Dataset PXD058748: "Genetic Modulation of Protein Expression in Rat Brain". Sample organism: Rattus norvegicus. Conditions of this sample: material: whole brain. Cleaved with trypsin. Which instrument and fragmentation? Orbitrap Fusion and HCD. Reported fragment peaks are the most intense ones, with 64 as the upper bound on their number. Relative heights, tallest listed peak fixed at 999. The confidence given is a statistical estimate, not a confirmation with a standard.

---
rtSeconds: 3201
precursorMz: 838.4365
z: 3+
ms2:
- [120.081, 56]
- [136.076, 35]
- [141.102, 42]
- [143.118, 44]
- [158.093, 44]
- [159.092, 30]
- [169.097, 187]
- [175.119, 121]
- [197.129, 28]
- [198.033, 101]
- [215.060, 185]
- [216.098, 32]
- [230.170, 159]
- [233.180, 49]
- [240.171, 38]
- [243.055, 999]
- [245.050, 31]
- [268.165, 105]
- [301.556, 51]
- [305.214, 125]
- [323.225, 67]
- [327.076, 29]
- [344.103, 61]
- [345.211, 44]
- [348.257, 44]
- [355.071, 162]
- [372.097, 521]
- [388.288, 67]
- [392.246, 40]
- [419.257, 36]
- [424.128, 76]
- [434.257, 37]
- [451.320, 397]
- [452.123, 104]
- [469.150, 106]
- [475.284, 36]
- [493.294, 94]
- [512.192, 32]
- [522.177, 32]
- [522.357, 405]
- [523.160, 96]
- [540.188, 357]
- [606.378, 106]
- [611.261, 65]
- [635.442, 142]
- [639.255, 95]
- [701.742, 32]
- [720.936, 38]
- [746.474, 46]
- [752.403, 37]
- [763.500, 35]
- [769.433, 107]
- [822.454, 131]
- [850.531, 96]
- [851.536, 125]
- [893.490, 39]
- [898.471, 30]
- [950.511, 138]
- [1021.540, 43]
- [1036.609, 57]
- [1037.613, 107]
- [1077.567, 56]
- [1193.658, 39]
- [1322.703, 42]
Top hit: [TMTpro]-STITDAGLEVM[Oxidation]LEQM[Oxidation]QGVVR
Confidence in the match: 0.90
Modified residues: a TMTpro tag on the N-terminus, oxidation on M11 and oxidation on M15; Calculated mass: 2512.2838 Da; Error: +1.6 ppm; Matched intensity: 15%; Protein match: F-box/LRR-repeat protein 16 (Fbxl16, Q5MJ12); Order not fixed by the main ion series: T4-D5, L8-V19
Matched peaks: 175.119: y1 +R, 392.246: b1 +[TMTpro]-S, 493.294: b2 +T, 606.378: b3 +I, 822.454: b5 +TD, 893.490: b6 +A, 950.511: b7 +G, 158.093: y1-NH3, 769.433: y7-CH4SO, 898.471: y8-CH4SO, 475.284: b2-H2O, 305.214: cleaved tag